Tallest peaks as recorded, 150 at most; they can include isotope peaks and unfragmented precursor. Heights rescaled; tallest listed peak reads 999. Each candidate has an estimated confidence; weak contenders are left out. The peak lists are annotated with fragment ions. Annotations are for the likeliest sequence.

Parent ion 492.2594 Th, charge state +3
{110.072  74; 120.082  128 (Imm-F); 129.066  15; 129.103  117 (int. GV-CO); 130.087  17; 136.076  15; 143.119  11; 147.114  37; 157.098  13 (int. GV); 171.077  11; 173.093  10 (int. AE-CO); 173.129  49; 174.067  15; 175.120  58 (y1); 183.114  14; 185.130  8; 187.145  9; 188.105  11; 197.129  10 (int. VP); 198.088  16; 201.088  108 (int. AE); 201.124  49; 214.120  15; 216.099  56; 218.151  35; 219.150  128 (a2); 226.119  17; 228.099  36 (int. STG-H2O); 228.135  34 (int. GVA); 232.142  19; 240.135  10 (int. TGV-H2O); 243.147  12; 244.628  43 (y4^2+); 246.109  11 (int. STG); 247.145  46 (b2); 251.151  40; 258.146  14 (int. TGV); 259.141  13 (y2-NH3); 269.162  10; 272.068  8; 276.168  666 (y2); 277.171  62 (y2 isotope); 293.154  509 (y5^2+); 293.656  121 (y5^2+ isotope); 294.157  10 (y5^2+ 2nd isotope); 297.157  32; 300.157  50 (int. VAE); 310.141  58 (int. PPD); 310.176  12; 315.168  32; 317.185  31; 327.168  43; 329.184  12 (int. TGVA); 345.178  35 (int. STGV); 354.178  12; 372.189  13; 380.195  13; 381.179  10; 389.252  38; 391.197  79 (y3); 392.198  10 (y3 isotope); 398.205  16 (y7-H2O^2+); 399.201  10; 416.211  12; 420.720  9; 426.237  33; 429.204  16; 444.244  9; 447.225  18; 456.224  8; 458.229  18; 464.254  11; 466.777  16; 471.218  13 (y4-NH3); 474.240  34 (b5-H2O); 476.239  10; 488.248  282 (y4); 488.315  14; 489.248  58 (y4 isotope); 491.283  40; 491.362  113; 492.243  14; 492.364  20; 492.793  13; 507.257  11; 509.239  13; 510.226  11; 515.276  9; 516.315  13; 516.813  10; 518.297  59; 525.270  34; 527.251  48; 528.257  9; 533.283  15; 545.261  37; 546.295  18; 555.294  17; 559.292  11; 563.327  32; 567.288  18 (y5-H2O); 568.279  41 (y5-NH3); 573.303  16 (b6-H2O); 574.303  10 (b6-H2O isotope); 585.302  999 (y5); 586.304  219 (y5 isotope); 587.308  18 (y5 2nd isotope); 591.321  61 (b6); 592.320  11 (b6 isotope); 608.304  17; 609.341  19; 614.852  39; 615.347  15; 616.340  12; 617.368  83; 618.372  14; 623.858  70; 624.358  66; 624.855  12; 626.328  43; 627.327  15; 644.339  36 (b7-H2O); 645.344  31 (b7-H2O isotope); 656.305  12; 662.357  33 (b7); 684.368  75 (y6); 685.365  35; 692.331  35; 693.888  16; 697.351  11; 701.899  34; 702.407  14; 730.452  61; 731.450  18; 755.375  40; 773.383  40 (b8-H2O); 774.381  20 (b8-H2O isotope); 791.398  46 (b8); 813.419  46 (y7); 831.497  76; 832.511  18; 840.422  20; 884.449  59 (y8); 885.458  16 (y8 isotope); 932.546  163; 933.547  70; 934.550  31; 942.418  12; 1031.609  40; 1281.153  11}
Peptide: VFSTGVAEVPPDTR (confident)
Calculated mass: 1473.7464 Da
Share of listed intensity explained: 63%
Bonds covered: 9 of 13
From protein: Gamma-tubulin complex component 5 (TUBGCP5, Q96RT8)
Protein's organism: Homo sapiens
Precursor neutral mass: 1473.756 Da
Residues whose order the peaks leave open: V1-F2, S3-V6

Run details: Organism: Homo sapiens. Proteins were subjected to digestion with trypsin. Fragment ions were generated by HCD.